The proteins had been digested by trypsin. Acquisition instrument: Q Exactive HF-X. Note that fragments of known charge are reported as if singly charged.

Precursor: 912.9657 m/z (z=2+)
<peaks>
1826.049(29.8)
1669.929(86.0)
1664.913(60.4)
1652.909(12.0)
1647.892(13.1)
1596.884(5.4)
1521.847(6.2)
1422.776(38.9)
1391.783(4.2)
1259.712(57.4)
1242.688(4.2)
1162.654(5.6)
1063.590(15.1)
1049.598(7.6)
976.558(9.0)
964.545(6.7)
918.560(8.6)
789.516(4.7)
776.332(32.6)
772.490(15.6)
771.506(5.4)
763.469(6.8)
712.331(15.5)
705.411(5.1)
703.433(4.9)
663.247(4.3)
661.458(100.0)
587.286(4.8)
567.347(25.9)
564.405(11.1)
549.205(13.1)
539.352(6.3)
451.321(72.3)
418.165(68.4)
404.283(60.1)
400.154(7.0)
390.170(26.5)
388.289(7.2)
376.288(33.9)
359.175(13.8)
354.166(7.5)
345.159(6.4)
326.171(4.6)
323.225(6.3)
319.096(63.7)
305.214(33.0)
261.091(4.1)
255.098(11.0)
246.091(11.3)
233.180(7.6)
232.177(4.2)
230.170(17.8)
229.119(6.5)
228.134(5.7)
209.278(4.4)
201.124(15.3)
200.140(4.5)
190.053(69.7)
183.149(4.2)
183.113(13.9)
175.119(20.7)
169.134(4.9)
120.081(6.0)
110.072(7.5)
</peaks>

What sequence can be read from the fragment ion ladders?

The precursor ion at m/z 912.9657 carries charge 2+, so its neutral mass is 1823.917 Da.

y ions: C-terminus first, starting mass water plus a proton (19.018):
y1 451.321: +432.303 = K(+304.21)
y2 564.405: +113.084 = L/I
y3 661.458: +97.053 = P
y4 789.516: +128.058 = Q
y5 918.560: +129.044 = E
y6 1049.598: +131.038 = M
Taking the last y ion from MH+ leaves 775.33 = a gap, not read here

b-ion ladder, read starting at the N-terminus, from a single proton (1.007):
b1 190.053: +189.046 = M(+15.99) with the terminal +42.01
b2 319.096: +129.043 = E
b3 418.165: +99.069 = V
b4 549.205: +131.040 = M
b5 663.247: +114.042 = N
b6 776.332: +113.085 = L/I

Spectrum assigned to (+42.01)-M(+15.99)EVMNLMEQPIK(+304.21) (calc. 1823.916 Da). These steps cannot tell L from I.

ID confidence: secure, 99%
Peaks accounted for:
y1 451.32
y2 564.41
y3 661.46
y4 789.52
y5 918.56
y6 1049.60
b1 190.05
b2 319.10
b3 418.17
b4 549.21
b5 663.25
b6 776.33
y4-H2O 771.51
y4-NH3 772.49
b2-CH4SO 255.10
b3-CH4SO 354.17
b3-H2O 400.15
b6-CH4SO 712.33
a3 390.17
internal-NL-CO 200.14
internal-EV-CO 201.12
internal-NL 228.13
internal-EV 229.12
internal-MN 246.09
internal-ME 261.09
internal-VMN 345.16
internal-MNL 359.18
tag ion 305.21